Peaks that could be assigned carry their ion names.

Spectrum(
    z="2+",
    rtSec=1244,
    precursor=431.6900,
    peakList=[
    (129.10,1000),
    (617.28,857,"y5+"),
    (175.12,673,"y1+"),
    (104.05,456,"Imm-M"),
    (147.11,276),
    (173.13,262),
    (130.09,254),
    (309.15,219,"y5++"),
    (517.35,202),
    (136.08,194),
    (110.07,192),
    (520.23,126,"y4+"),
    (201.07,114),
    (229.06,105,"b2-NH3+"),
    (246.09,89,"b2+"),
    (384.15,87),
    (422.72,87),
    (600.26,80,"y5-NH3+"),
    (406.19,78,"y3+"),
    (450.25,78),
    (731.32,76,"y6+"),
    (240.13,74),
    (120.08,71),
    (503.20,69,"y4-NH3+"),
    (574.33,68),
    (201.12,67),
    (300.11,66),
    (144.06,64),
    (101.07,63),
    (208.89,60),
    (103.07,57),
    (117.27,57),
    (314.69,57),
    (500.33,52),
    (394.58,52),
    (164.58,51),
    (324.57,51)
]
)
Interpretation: MNPNC(cam)AR (fairly confident)
Modifications: carbamidomethylation on C5
Monoisotopic mass: 861.3585 Da
Precursor mass error: +8.0 ppm
Matched intensity: 44%
Bond coverage: 5 of 6
Protein match: LIM and SH3 domain protein 1 (LASP1, Q14847)
Residues: 1-7
Precursor neutral mass: 861.365 Da
Residues the ladder does not order: C5-A6

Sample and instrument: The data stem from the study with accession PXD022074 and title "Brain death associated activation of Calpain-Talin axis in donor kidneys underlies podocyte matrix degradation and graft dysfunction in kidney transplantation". This sample is of Homo sapiens origin. The proteins were cleaved with trypsin. The mass spectrometer used for acquisition was Q Exactive HF.